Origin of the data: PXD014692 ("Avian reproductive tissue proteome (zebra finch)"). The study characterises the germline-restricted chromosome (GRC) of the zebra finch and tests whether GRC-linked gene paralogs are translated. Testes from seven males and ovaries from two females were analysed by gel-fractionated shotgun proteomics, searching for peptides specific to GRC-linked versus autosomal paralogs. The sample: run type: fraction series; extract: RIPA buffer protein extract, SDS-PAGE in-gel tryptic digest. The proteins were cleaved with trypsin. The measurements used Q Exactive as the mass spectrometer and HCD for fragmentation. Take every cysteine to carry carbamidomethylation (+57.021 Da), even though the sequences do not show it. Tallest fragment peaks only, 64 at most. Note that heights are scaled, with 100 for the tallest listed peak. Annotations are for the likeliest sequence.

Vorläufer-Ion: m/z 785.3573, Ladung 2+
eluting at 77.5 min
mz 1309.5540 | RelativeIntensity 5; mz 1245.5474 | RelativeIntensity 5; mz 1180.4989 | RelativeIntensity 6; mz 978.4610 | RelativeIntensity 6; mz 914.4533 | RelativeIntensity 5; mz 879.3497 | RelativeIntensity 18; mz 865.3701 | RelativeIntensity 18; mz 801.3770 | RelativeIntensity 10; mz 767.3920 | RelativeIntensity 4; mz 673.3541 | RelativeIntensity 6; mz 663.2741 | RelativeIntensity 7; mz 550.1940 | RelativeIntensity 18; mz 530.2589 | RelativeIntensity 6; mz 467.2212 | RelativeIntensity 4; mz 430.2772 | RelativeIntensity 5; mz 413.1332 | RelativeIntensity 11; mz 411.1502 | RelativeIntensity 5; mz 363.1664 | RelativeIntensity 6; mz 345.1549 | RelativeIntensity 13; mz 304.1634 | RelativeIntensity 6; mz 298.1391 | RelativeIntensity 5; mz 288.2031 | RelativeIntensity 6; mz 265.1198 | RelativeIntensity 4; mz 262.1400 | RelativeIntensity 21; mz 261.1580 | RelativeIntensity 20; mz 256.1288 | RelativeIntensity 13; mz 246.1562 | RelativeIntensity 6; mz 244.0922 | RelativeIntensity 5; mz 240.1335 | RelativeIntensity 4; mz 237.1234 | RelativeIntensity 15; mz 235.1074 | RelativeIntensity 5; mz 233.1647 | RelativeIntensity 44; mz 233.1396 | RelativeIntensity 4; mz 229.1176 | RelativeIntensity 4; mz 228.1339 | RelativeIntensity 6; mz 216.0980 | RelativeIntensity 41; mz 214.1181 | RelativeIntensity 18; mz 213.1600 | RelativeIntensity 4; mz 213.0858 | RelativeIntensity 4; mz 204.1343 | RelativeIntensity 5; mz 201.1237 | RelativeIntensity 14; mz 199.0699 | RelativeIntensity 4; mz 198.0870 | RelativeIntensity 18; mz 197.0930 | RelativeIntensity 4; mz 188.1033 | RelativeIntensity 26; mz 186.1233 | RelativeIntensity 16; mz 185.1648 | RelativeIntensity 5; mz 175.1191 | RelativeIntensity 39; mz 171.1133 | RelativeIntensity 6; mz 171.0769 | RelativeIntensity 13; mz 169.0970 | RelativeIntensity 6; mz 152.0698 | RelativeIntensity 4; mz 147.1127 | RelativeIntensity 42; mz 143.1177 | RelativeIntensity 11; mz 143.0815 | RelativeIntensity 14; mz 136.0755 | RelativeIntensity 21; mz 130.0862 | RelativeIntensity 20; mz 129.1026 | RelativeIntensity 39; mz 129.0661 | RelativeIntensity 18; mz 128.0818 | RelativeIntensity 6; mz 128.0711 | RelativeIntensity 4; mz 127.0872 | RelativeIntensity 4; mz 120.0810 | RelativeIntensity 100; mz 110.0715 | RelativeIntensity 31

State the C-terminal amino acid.
Arginine, i.e. R.

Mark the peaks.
{"175.1191": "y1", "304.1634": "y2", "530.2589": "y4", "865.3701": "y7", "978.4610": "y8", "1180.4989": "y10", "1309.5540": "y11", "261.1580": "b2", "801.3770": "y7-CH4SO", "914.4533": "y8-CH4SO", "233.1647": "a2", "120.0810": "Imm-F"}

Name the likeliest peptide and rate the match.
FLEDSLSM[Oxidation]TPEER - secure

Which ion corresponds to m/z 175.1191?
m/z 175.1191, ion y1, the last residue (R), charge 1+.

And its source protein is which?
ubiquitinyl hydrolase 1 (UCHL3, A0A674HTH3), residues 141 to 153.

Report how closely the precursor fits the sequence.
The expected m/z is 785.3587, making the error -1.8 ppm.

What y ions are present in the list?
y1, y2, y4, y7, y8, y10 and y11.